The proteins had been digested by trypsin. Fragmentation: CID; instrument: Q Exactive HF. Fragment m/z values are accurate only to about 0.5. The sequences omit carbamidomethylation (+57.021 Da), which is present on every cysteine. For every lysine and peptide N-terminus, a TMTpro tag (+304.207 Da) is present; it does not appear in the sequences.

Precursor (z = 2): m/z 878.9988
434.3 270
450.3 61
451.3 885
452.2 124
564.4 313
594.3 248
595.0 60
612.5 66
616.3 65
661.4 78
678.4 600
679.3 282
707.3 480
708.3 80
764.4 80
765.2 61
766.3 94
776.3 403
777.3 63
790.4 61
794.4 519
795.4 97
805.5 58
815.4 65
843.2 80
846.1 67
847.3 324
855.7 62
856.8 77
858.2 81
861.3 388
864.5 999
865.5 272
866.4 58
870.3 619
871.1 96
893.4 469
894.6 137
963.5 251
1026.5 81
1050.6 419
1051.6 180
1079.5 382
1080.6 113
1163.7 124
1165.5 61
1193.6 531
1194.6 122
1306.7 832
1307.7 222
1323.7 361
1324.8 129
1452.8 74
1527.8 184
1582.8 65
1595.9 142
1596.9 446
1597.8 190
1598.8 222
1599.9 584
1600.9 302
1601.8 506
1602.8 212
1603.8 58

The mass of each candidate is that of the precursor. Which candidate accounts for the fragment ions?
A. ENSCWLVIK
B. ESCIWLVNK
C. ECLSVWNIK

C
Count the b and y ions that match: 8 for A, 7 for B and 16 for C.

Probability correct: 99%
Matched peaks: {"y4": 864.5, "y1": 451.3, "b8": 1306.7, "precursor-H2O 2+": 870.3, "y3": 678.4, "b7": 1193.6, "b4": 794.4, "b3": 707.3, "b5": 893.4, "y6": 1050.6, "b4-H2O": 776.3, "b6": 1079.5, "y8": 1323.7, "y2": 564.4, "y4 isotope": 865.5, "b1": 434.3, "y5": 963.5, "b2": 594.3, "b8 isotope": 1307.7, "y6 isotope": 1051.6, "b5 isotope": 894.6, "y8 isotope": 1324.8, "y7": 1163.7, "y1 isotope": 452.2, "b7 isotope": 1194.6, "b6 isotope": 1080.6, "b4 isotope": 795.4, "b3 isotope": 708.3, "y3-NH3": 661.4, "b4-H2O isotope": 777.3, "a7": 1165.5}